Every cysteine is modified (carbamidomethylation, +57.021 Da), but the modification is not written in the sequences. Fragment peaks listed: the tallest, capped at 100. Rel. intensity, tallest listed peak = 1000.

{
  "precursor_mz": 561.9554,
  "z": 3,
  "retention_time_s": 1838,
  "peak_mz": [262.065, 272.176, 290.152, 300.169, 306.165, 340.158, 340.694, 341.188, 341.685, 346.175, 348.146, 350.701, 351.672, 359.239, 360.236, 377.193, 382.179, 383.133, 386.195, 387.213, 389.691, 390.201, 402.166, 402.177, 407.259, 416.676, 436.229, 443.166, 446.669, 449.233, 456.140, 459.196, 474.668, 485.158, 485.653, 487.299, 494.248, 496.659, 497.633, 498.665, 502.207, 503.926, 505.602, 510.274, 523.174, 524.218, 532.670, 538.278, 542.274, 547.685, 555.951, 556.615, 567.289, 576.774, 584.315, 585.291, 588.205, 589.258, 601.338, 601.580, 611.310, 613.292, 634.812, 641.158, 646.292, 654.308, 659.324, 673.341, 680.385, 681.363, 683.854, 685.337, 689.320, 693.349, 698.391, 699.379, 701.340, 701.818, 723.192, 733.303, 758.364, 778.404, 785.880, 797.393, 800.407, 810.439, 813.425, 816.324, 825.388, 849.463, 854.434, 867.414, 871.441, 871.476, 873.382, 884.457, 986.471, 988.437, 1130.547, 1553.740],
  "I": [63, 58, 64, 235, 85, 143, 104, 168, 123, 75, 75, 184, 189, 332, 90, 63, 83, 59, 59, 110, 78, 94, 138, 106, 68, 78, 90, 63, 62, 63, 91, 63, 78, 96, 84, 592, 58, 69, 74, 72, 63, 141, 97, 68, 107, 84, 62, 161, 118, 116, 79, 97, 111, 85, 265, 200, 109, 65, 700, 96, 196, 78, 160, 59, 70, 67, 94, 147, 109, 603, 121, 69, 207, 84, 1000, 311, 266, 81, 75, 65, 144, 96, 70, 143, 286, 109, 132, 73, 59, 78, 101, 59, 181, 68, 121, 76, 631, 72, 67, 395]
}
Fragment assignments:
359.239	y3 +LAR
487.299	y5 +GA
601.338	y6 +N
698.391	y7 +P
813.425	y8 +D
884.457	y9 +A
785.880	y14++
300.169	b2 +LW
538.278	b4 +TH
701.340	b5 +Y
800.407	b6 +V
871.441	b7 +A
436.229	b7++
986.471	b8 +D
542.274	b9++ +P
584.315	y6-NH3
681.363	y7-NH3
341.188	y7-NH3++
683.854	y13-H2O++
1553.740	y14-NH3
654.308	b12-H2O++
272.176	a2
673.341	a5
555.951	precursor-H2O+++
402.177	internal THY
Ranking:
#1 LWTHYVADPNGALAR [99%]
Modifications: none
Theoretical neutral mass: 1682.8529 Da
Error: -5.1 ppm
Explained intensity: 49%
Protein match: diguanylate cyclase (dgcB, A0A0H3CAN8)
Protein positions: 38-52
Observed mass: 1682.844 Da
Cleavage: one end was not made by the enzyme

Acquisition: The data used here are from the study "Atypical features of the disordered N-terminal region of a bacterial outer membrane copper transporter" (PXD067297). Species: Caulobacter vibrioides NA1000. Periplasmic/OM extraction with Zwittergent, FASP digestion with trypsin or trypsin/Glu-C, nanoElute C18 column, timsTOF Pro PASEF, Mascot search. Conditions of this sample: strain: NA1000; medium: PYE. Digestion enzyme: trypsin. MS used: timsTOF Pro.